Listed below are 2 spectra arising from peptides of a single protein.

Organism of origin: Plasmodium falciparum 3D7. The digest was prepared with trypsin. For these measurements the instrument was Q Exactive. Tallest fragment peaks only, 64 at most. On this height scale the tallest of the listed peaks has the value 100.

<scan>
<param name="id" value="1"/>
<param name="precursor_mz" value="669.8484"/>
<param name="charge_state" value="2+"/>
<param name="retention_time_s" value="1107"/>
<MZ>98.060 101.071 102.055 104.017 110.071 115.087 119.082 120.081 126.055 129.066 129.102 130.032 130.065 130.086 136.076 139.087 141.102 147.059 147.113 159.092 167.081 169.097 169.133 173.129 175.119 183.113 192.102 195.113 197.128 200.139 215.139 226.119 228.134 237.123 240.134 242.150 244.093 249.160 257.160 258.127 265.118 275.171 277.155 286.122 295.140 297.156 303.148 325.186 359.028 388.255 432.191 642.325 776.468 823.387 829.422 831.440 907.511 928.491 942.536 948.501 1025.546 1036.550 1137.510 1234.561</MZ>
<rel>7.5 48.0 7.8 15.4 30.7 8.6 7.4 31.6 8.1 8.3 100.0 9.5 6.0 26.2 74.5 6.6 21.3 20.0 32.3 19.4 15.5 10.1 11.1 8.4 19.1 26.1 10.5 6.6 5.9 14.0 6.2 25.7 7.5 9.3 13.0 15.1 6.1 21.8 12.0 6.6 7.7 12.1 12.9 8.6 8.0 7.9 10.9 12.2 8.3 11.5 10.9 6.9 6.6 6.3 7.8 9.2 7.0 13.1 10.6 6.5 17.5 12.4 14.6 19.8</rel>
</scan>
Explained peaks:
101.071 imm Q
102.055 imm E
120.081 imm F
129.102 y1-H2O
130.086 y1-NH3
147.113 y1
257.160 y2-H2O
275.171 y2
286.122 b2-NH3
303.148 b2
388.255 y3
432.191 b3
776.468 y6
823.387 b6
907.511 y7
1036.550 y8
Peptide call: C(+57.02)K(+14.02)EMFLQIQK
Certainty: highly likely, 90%
Not ruled out: nothing close

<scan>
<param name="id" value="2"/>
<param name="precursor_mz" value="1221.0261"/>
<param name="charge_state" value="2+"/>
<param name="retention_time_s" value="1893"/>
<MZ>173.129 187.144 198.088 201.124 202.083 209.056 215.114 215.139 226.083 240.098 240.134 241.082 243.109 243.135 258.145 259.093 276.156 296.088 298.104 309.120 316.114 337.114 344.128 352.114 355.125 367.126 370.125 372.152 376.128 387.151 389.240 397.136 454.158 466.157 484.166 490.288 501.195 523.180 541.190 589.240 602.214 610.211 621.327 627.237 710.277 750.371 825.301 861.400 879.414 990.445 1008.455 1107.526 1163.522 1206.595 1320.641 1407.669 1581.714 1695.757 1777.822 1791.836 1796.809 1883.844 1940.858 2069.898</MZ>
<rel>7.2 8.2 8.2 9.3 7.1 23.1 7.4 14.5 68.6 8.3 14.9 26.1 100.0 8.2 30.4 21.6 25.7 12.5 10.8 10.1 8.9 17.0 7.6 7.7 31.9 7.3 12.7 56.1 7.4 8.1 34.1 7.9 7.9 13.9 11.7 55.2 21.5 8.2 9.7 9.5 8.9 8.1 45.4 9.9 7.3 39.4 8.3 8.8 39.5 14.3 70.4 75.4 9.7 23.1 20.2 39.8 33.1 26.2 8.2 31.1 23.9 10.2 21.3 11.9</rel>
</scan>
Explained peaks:
187.144 internal-TL-CO
202.083 internal-SN
215.114 a2
215.139 internal-TL
226.083 b2-NH3
241.082 internal-EE-H2O
243.109 b2
243.135 internal-LE
258.145 y2-H2O
259.093 internal-EE
276.156 y2
298.104 internal-EEG-H2O
316.114 internal-EEG
355.125 b3-NH3
372.152 b3
376.128 internal-NC(+71.04)S
387.151 internal-QEE
389.240 y3
484.166 b4-NH3
490.288 y4
501.195 b4
541.190 b5-NH3
621.327 y5
627.237 b6-H2O
750.371 y6
861.400 y7-H2O
879.414 y7
990.445 y8-H2O
1008.455 y8
1107.526 y9
1206.595 y10
1320.641 y11
1407.669 y12
1581.714 y13
1695.757 y14
1796.809 y15
1883.844 y16
1940.858 y17
2069.898 y18
Peptide call: NQEEGSTNC(+71.04)SNVVEEEMTLEK
Certainty: highly likely, 90%
Not ruled out: nothing close

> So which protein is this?
DnaJ protein, putative (PF3D7_1473200, Q8IKA6).

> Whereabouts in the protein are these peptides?
NQEEGSTNCSNVVEEEMTLEK (206-226), CKEMFLQIQK (227-236).

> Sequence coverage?
Covered residues: 31/454 (7%).